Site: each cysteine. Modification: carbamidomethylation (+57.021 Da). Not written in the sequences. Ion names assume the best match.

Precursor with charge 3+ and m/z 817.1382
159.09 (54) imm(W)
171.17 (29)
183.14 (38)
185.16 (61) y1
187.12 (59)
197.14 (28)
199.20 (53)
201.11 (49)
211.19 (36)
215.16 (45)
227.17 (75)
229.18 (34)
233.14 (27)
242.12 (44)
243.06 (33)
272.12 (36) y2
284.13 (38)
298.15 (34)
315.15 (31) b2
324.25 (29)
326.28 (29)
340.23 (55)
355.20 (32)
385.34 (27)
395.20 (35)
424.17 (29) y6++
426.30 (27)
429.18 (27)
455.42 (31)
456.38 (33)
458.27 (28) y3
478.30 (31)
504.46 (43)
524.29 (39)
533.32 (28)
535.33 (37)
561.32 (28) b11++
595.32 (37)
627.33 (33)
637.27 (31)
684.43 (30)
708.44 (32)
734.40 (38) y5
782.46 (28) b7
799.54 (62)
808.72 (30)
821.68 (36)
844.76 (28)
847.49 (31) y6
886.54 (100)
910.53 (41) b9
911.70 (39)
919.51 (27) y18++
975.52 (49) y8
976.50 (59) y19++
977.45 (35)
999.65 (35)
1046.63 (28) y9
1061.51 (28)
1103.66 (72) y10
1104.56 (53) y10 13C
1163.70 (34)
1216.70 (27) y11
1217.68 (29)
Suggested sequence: WQLALAVGAPLLLGAGAIYLWSR(+10.01) (prob. 99%)
Formula: C112[13C]6H183N25[15N]4O27
Theoretical neutral mass: 2448.3921 Da
Precursor error: +0.3 ppm
Bond coverage: 15 of 22
Protein: Mitochondrial import receptor subunit TOM70 (TOMM70, O94826)
Protein positions: 39-61
Protein's organism: Homo sapiens
Neutral mass: 2448.393 Da
Order not shown by the fragments: W1-Q2, L3-A4, A6-V7, G8-A9, P10-L11, G16-A17, Y19-L20

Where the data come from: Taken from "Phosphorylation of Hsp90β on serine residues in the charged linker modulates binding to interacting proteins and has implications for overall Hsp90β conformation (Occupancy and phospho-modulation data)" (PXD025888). organism=Homo sapiens. Which instrument? Orbitrap Fusion. Fragments were measured at unit resolution, so match them within 0.5 m/z.